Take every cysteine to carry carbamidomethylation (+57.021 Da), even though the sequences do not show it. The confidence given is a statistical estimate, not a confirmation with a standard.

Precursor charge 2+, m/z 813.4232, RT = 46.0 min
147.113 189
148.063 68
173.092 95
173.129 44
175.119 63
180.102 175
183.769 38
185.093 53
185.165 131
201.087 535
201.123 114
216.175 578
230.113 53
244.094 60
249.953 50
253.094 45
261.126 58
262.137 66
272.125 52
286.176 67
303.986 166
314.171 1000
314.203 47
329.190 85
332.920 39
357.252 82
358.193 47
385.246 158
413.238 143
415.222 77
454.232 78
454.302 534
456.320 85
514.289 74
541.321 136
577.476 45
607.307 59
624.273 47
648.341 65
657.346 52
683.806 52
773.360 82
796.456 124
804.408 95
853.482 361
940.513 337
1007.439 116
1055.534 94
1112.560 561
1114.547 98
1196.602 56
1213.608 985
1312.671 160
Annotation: 147.11 y1 | 173.09 a2 | 173.13 int. VT-CO | 185.09 int. SP | 201.09 b2 | 201.12 int. VT | 272.13 int. SPS | 286.18 a3 | 314.17 b3 | 357.25 y3 | 385.25 a4 | 413.24 b4 | 454.30 y4 | 514.29 b5 | 607.31 y12(2+) | 773.36 b8 | 804.41 parent-H2O(2+) | 853.48 y8 | 940.51 y9 | 1055.53 y10 | 1112.56 y11 | 1196.60 y12-NH3 | 1213.61 y12 | 1312.67 y13
Sequences that fit:
1. AELVTGDSPSQSPPIK | 99%
Mods: none
Chemical formula: C70H116N18O26
Precursor error: +0.6 ppm
Explained intensity: 68%
Source protein: Propionate--CoA ligase (ACSS2, A0A3Q1MB37)
Protein's organism: Bos taurus
Observed mass: 1624.832 Da
Residues whose order the peaks leave open: A1-E2, P9-S12, P14-I15

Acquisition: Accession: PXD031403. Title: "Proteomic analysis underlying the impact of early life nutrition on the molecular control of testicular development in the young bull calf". The specimen is from Bos taurus. Sample conditions: material: testes parenchyma. The sample was digested using trypsin. The mass spectrometer used was Q Exactive, with HCD as the fragmentation method.